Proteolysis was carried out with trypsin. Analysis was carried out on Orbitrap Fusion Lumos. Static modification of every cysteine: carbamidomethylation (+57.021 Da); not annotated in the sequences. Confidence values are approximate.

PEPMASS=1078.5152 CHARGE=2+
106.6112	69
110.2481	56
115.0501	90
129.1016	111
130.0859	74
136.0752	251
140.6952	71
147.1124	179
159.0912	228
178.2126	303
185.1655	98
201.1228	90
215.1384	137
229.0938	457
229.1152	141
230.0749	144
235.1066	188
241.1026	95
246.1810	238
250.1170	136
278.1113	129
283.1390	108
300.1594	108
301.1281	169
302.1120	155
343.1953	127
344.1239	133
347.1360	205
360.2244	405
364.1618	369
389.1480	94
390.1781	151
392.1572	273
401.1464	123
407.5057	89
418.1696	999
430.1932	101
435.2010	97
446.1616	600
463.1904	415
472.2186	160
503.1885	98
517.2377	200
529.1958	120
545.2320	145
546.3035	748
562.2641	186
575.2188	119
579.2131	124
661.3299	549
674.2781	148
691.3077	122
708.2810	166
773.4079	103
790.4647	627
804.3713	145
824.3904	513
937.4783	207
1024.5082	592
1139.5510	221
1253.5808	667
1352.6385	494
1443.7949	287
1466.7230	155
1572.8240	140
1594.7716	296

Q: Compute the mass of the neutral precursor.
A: 2155.016 Da [(m/z − 1.00728) × 2].

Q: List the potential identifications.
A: GGNYAVELVNDSLYDWNVK (prob. 99%)

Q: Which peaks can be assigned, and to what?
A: 115.0501 = b2, 129.1016 = y1-18, 130.0859 = y1-17, 136.0752 = imm(Y), 147.1124 = y1, 159.0912 = imm(W), 201.1228 = int SL, 229.0938 = b3, 230.0749 = int ND, 235.1066 = int YA, 246.1810 = y2, 250.1170 = int NY-28, 278.1113 = int NY, 301.1281 = int WN, 302.1120 = int DW, 343.1953 = y3-17, 360.2244 = y3, 364.1618 = a4, 392.1572 = b4, 430.1932 = int NDSL, 435.2010 = a5, 446.1616 = b5-17, 463.1904 = b5, 545.2320 = b6-17, 546.3035 = y4, 562.2641 = b6, 661.3299 = y5, 674.2781 = b7-17, 691.3077 = b7, 824.3904 = y6, 937.4783 = y7, 1024.5082 = y8, 1139.5510 = y9, 1253.5808 = y10, 1352.6385 = y11, 1594.7716 = y13

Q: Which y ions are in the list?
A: y1, y2, y3, y4, y5, y6, y7, y8, y9, y10, y11 and y13.